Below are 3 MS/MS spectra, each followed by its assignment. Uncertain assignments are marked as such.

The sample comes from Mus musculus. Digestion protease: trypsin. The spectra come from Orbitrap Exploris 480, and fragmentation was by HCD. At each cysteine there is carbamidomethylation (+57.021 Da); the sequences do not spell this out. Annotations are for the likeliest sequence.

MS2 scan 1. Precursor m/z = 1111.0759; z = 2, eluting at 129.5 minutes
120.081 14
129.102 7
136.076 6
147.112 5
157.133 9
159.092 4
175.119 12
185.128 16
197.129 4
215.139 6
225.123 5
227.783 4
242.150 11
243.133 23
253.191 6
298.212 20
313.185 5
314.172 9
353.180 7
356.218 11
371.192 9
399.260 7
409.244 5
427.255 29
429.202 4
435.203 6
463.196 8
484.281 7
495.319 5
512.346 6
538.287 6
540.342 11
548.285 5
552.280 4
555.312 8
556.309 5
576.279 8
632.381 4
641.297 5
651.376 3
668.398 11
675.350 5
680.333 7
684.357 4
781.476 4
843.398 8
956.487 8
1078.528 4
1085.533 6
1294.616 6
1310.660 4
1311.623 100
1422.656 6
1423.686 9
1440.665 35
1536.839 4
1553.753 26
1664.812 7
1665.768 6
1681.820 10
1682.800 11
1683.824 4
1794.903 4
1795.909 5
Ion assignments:
120.081: immonium F
136.076: immonium Y
157.133: a2
175.119: y1
185.128: b2
215.139: internal LE-CO
225.123: internal LE-H2O
242.150: internal LQ
243.133: internal LE
298.212: b3
353.180: internal ELQ-H2O
356.218: internal LLE
371.192: internal ELQ
399.260: a4
409.244: b4-H2O
427.255: b4
512.346: a5
540.342: b5
552.280: y4
651.376: b6-NH3
668.398: b6
680.333: y5
781.476: b7
843.398: y6
956.487: y7
1085.533: y8
1294.616: y10-NH3
1311.623: y10
1422.656: y11-H2O
1440.665: y11
1553.753: y12
1681.820: y13
1794.903: y14
1795.909: y14 iso1
Interpretation: ALLELQLEPEELYQTFQ[Deamidated]R, 0.50 or ALLELQLEPEEIYQTFQ[Deamidated]R, 0.50
Mass alone cannot separate the I and L versions.

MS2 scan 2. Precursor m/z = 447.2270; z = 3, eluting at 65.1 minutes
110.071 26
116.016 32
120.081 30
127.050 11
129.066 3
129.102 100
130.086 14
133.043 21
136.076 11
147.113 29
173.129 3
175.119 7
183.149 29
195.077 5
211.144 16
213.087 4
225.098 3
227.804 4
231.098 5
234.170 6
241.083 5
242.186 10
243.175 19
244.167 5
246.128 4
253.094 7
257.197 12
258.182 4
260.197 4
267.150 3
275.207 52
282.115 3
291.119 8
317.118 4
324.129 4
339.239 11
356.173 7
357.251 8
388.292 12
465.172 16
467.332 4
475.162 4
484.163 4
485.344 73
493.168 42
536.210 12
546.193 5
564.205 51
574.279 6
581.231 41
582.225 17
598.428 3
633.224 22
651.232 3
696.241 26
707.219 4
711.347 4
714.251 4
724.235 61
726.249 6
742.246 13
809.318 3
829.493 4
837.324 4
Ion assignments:
110.071: immonium H
129.102: y1-H2O
130.086: y1-NH3
133.043: immonium C(cam)
147.113: y1
183.149: internal IP-CO
211.144: internal IP
225.098: internal DH-CO
231.098: a2
241.083: b2-H2O
242.186: internal IK
243.175: y4^2
253.094: internal DH
257.197: y2-H2O
258.182: y2-NH3
275.207: y2
324.129: internal DHA
339.239: internal PIK
388.292: y3
467.332: y4-H2O
484.163: internal DHAC
485.344: y4
493.168: b4-H2O
564.205: b5-H2O
598.428: y5
714.251: a6
724.235: b6-H2O
742.246: b6
829.493: y7
837.324: b7-H2O
Interpretation: EEDHACIPIKK, 0.99
Mods: only the fixed ones; Residues whose order the peaks leave open: E1-H4, A5-C6

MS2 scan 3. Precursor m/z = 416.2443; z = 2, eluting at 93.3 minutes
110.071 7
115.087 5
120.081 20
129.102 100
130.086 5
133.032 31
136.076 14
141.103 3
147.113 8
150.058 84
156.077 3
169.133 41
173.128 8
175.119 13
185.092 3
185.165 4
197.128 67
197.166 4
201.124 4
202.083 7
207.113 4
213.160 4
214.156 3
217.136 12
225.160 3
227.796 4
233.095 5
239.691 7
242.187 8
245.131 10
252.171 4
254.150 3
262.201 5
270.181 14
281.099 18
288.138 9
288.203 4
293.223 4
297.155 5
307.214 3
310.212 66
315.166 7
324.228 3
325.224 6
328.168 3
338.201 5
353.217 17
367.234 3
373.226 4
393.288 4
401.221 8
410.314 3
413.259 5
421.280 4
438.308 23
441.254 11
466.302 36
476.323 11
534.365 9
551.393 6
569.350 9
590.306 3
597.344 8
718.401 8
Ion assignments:
150.058: y1
225.160: b2-NH3
242.187: b2
281.099: y2
310.212: internal PVL
325.224: internal KPV
410.314: a4
421.280: b4-NH3
438.308: b4
441.254: internal PVLM
534.365: b5-NH3
551.393: b5
590.306: y5
718.401: y6
Interpretation: IKPVLMM, 0.95
Mods: none; Residues whose order the peaks leave open: P3-V4